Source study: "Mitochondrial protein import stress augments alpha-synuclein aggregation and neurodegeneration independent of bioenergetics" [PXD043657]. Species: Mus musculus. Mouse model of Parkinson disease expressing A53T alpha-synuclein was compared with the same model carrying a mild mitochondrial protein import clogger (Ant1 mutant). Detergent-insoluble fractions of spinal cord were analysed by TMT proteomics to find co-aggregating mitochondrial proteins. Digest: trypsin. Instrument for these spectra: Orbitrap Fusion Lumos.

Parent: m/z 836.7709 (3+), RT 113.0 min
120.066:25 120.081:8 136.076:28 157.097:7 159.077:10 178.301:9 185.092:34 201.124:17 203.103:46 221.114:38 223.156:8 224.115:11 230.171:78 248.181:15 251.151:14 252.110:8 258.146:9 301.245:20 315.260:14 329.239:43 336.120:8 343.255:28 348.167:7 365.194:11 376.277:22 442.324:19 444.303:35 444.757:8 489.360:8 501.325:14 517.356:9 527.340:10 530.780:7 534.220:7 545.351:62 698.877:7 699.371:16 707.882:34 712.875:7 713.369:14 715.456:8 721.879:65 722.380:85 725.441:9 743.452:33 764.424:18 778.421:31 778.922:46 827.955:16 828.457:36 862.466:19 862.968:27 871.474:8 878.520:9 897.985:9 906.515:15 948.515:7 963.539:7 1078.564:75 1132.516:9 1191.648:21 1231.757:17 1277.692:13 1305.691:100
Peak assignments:
  1305.691 b10+
  722.380 b11++ isotope
  230.171 tag ion
  1078.564 b8+
  721.879 b11++
  545.351 b3+
  778.922 b12++ isotope
  203.103 y2-H2O+
  221.114 y2+
  444.303 b2+
  743.452 b5+
  778.421 b12++
  136.076 imm. Y
  343.255 b1+
  862.968 b14-H2O++ isotope
  120.066 y1+
  1191.648 b9+
  862.466 b14-H2O++
  201.124 int(VT)
  827.955 b13++
  906.515 b6+
  251.151 int(HL)
  315.260 a1+
  713.369 b11-NH3++
  1277.692 a10+
  365.194 int(LNH)
  224.115 int(NH-CO)
  527.340 b3-H2O+
  159.077 int(SA)
  897.985 b15-H2O++
  725.441 b5-H2O+
  258.146 int(VSA)
  517.356 a3+
  878.520 a6+
  715.456 a5+
  252.110 int(NH)
  336.120 int(YGD)
  223.156 int(HL-CO)
  871.474 b14++
  712.875 b11-H2O++
  963.539 b7+
  157.097 int(GV)
  534.220 int(PTYGD)
  948.515 b16-H2O++
Assignment: [TMT6plex]-LTTPTYGDLNHLVSATMSGVTT
How sure: high, 99%
PTMs: a TMT 6/10/11-plex tag on the N-terminus; Intensity explained: 76%; Cleavages seen: 15 of 21; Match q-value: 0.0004; Neutral mass: 2507.291 Da; Peptide ends: one end was not made by the enzyme